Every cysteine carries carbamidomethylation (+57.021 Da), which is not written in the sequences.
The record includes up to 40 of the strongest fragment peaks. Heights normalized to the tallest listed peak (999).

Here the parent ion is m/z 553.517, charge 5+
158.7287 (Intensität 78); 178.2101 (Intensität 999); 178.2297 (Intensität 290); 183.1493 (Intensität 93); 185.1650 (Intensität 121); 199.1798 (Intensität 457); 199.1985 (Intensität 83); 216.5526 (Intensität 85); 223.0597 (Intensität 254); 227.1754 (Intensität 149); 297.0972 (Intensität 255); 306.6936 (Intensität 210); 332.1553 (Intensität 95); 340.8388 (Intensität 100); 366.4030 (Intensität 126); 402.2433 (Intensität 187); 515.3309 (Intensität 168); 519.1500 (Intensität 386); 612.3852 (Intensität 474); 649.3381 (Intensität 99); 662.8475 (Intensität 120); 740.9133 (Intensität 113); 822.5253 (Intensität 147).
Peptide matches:
* LIVIEEK(gg)DVVYK(gg)HFPIPLINR: very weak
Annotation: 199.1798 a2, 227.1754 b2, 306.6936 y5^2, 402.2433 y3, 515.3309 y4, 612.3852 y5, 822.5253 y7

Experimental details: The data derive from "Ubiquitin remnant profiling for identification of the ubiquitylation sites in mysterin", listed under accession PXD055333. Origin (species): Homo sapiens. The sample: strain: HEK293T; material: cells; genotype: mysterin RING finger mutant (H4014N) overexpression; extract: K-ε-GG ubiquitin remnant peptide enrichment. Enzyme used for proteolysis: trypsin. How were the spectra acquired? On Orbitrap Fusion Lumos, using HCD.